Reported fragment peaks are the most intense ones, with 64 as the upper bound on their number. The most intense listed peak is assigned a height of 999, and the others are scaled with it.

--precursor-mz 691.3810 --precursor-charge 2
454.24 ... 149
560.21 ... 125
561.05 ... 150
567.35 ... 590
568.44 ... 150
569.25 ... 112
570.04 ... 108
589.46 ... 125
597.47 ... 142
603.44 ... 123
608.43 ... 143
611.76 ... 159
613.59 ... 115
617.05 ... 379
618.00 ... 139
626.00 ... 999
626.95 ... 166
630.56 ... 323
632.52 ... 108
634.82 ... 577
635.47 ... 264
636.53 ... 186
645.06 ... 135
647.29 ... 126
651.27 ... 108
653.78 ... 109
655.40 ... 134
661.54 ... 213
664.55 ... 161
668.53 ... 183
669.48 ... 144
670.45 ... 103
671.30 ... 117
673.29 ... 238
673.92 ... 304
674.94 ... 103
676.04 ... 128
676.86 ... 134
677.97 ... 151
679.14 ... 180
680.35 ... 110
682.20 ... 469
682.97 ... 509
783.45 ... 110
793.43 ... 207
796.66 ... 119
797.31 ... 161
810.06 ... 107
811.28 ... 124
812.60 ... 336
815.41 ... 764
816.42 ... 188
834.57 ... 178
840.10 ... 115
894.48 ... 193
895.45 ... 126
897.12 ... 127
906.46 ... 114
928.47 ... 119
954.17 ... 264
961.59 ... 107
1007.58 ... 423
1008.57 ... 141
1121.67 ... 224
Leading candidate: IPKDLPETLNEL, secure, 99%
Calculated mass: 1380.7500 Da
Share of listed intensity explained: 41%
Bonds covered: 7 of 11
From protein: Biglycan (BGN, P21810)
Organism: Homo sapiens
Observed mass: 1380.747 Da
Cleavage: one end was not made by the enzyme
Residues the ladder does not order: P2-D4, P6-E7, E11-L12
Interpreted peaks:
y5: 589.46
y7: 815.41
y8: 928.47
y11 2+: 634.82
b4: 454.24
b5: 567.35
b7: 793.43
b8: 894.48
b9: 1007.58
b10: 1121.67
b11 2+ or y11-H2O 2+: 626.00
precursor-H2O 2+: 682.20
b5 iso1: 568.44
y7 iso1: 816.42
b8 iso1: 895.45
b9 iso1: 1008.57

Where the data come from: The sample was prepared from Homo sapiens. Conditions of this sample: method: Orbitrap Fusion Lumos, chymotrypsin digest, CID. Digestion enzyme: chymotrypsin. MS2 fragmentation method: CID. Fragments were measured at unit resolution, so match them within 0.5 m/z.